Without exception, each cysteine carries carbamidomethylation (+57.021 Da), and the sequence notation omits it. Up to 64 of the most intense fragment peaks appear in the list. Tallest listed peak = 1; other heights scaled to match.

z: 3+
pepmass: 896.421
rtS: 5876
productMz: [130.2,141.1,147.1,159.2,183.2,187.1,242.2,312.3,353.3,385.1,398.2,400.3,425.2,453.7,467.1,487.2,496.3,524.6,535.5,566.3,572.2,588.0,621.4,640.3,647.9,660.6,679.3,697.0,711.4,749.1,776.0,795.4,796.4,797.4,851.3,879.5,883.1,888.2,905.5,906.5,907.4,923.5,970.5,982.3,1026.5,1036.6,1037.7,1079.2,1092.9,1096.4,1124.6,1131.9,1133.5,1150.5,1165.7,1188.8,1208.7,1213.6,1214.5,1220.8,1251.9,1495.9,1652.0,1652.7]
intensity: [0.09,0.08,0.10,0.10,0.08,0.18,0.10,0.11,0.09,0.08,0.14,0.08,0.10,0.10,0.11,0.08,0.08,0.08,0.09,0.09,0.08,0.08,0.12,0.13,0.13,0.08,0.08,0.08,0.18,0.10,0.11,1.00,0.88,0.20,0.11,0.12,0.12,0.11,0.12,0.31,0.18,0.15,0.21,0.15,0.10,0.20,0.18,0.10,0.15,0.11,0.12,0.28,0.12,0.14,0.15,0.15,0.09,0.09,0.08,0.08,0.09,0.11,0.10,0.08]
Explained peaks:
- 130.2: y(1)-NH3
- 147.1: y(1)
- 242.2: y(2)-H2O
- 795.4: y(7)
- 883.1: y(15)++ or b(16)++
- 905.5: y(8)-H2O or b(9)-H2O
- 906.5: b(9)-NH3 or y(8)-NH3
- 923.5: y(8)
- 1036.6: y(9)
- 1150.5: y(20)++
- 1165.7: y(10)
- 1251.9: y(22)++
- 1495.9: y(13)-NH3
First choice: ANSDDGTYVHDFSLQ[+0.9840]LQPYSTSLK (fairly confident, 95%)
Organism: Danio rerio; Residues the ladder does not order: A1-N2, S3-D4, D5-L14, P18-L23

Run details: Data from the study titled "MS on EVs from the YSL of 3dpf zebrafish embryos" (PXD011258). The biological source of the sample is Danio rerio. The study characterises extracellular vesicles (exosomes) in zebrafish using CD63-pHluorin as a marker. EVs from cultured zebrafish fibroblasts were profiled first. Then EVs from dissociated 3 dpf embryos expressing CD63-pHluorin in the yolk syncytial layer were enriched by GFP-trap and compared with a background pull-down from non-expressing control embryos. Embryos dissociated with collagenase I; exosomes isolated from supernatant by ultracentrifugation; GFP-trap enrichment; nanoLC C18 100 min gradient on Orbitrap Fusion, HCD with ion trap MS2. The sample: material: extracellular vesicles. The protease here was trypsin. Instrument: LTQ Orbitrap (fragmentation by HCD). Expect fragment mass errors of up to 0.5 m/z.